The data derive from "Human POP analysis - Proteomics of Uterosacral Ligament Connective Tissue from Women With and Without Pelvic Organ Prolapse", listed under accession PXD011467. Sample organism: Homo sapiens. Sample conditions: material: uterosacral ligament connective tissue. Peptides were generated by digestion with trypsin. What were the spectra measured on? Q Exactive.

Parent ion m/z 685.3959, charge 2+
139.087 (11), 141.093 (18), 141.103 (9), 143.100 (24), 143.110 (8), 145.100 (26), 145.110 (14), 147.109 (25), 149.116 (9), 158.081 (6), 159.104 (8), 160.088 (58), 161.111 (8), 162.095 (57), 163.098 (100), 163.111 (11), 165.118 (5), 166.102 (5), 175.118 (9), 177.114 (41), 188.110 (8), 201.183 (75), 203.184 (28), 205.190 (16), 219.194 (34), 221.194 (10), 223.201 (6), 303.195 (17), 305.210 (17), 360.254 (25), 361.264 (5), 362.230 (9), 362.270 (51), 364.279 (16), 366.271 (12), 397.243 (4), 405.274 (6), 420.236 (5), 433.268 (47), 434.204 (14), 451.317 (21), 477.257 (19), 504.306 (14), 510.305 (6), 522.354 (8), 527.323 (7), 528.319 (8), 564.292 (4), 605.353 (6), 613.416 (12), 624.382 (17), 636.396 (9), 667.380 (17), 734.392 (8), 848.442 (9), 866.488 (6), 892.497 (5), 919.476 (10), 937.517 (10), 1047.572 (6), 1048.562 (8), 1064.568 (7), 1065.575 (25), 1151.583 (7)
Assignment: (+304.21)-QATENAK(+304.21)
Confidence: 0.90
Modifications: an iTRAQ 8-plex tag on the N-terminus and an iTRAQ 8-plex tag on K7 | Molecular formula: C44[13C]14H100N16[15N]2O19 | Calculated mass: 1368.7823 Da | Precursor error: -3.7 ppm | Intensity explained: 15% | Source protein: Elongation factor 1-gamma (EEF1G, P26641) | Location: 126-132 | Taxon: Homo sapiens | Residues the ladder does not order: none
Identified fragments:
305.210	cleaved tag
405.274	a1
433.268	b1
451.317	y1
504.306	b2
522.354	y2
605.353	b3
636.396	y3
734.392	b4
848.442	b5
866.488	y5
919.476	b6
937.517	y6